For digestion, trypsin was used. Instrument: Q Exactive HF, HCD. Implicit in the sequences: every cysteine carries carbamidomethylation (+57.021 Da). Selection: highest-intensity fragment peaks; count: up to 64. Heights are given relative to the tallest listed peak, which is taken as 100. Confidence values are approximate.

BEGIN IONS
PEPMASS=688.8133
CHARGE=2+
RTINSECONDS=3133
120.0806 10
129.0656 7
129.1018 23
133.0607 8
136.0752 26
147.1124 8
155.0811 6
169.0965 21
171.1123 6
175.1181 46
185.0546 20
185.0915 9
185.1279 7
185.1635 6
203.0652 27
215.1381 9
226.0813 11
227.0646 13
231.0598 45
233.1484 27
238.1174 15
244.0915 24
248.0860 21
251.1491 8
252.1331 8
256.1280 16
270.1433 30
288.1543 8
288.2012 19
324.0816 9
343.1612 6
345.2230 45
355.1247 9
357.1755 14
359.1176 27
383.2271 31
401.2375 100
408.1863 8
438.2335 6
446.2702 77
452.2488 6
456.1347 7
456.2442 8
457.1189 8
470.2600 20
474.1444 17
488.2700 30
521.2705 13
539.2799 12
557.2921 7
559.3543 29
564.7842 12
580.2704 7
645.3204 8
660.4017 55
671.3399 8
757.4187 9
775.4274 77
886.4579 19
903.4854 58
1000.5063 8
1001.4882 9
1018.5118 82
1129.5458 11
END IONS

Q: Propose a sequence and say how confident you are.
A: N(+0.98)DQDQDTITGLR
Probability: 98%
Next best: none

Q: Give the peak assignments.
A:
y1	175.1181
y2	288.2012
y3	345.2230
y4	446.2702
y5	559.3543
y6	660.4017
y7	775.4274
y8	903.4854
y8^2+	452.2488
y9	1018.5118
b2	231.0598
b3	359.1176
b4	474.1444
y7-18	757.4187
y8-17	886.4579
y9-18	1000.5063
y9-17	1001.4882
y10-17	1129.5458
y10-18^2+	564.7842
b4-18	456.1347
b4-17	457.1189
a2	203.0652
int. GL	171.1123
int. TI	215.1381
int. DQ	244.0915

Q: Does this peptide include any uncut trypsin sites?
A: No missed sites.

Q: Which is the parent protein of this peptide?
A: Nebulin (Neb, A0A571BF58), residues 7340 to 7351 (not unique: other genes encoding it, 1).

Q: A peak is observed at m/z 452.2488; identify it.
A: The peak at m/z 452.2488 is assigned to y8^2+, which represents the last 8 residues (QDTITGLR), charge 2+.

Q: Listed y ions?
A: y1, y2, y3, y4, y5, y6, y7, y8 and y9.